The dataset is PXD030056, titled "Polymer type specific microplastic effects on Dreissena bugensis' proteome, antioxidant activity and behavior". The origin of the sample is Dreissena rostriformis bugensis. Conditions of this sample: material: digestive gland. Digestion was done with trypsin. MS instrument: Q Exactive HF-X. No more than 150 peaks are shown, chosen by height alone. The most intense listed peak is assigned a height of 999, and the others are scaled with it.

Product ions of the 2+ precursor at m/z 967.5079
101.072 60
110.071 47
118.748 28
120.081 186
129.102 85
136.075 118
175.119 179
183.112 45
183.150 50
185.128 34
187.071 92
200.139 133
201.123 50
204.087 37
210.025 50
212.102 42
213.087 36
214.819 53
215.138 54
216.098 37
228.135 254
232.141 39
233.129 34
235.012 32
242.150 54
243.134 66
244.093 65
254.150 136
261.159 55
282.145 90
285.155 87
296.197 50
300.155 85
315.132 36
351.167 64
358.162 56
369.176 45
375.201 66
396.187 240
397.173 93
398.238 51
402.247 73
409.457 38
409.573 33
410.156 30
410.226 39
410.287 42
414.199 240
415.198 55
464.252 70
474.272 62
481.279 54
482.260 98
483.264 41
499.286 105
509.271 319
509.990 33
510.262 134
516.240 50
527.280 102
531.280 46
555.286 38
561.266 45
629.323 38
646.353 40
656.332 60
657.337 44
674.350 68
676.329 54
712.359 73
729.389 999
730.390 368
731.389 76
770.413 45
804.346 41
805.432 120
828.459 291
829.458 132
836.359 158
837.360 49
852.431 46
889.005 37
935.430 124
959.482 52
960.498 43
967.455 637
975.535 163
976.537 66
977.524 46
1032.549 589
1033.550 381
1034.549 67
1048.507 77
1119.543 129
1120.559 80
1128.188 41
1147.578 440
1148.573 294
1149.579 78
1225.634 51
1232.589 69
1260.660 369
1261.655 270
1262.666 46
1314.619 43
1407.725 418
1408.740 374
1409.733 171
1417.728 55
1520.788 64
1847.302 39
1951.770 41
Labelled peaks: 175.119 is y1 +R; 402.247 is y3 +NL; 729.389 is y6 +PTE; 828.459 is y7 +V; 975.535 is y8 +F; 1032.549 is y9 +G; 1147.578 is y10 +D; 1260.660 is y11 +L; 1407.725 is y12 +F; 187.071 is b2 +EG; 300.155 is b3 +I; 414.199 is b4 +N; 527.280 is b5 +I; 674.350 is b6 +F; 959.482 is b9 +LDG; 712.359 is y6-NH3; 282.145 is b3-H2O; 396.187 is b4-H2O; 397.173 is b4-NH3; 509.271 is b5-H2O; 510.262 is b5-NH3; 656.332 is b6-H2O; 770.413 is b7-NH3; 499.286 is a5; 646.353 is a6; 200.139 is int IN-CO; 216.098 is int EN-CO; 228.135 is int IN; 244.093 is int EN; 261.159 is int IF; 285.155 is int GIN; 375.201 is int NIF; 398.238 is int GINI; 120.081 is imm F; 415.198 is b4 isotope; 657.337 is b6-H2O isotope; 730.390 is y6 isotope; 731.389 is y6 2nd isotope; 829.458 is y7 isotope; 976.537 is y8 isotope; 1033.550 is y9 isotope; 1034.549 is y9 2nd isotope; 1148.573 is y10 isotope; 1149.579 is y10 2nd isotope; 1261.655 is y11 isotope; 1262.666 is y11 2nd isotope; 1408.740 is y12 isotope; 1409.733 is y12 2nd isotope
Best candidate: EGINIFLDGFVPTENLR [firm, 99%]
PTMs: none
Molecular formula: C88H136N22O27
Theoretical neutral mass: 1932.9945 Da
Matched intensity: 67%
Bond coverage: 12 of 16
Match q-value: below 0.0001
Protein: ATP-binding cassette sub-family E member 1 (DPMN_111831, A0A9D4KFP3)
Residues: 317-333
Stretches of unproven order: E1-G2, P12-E14, N15-L16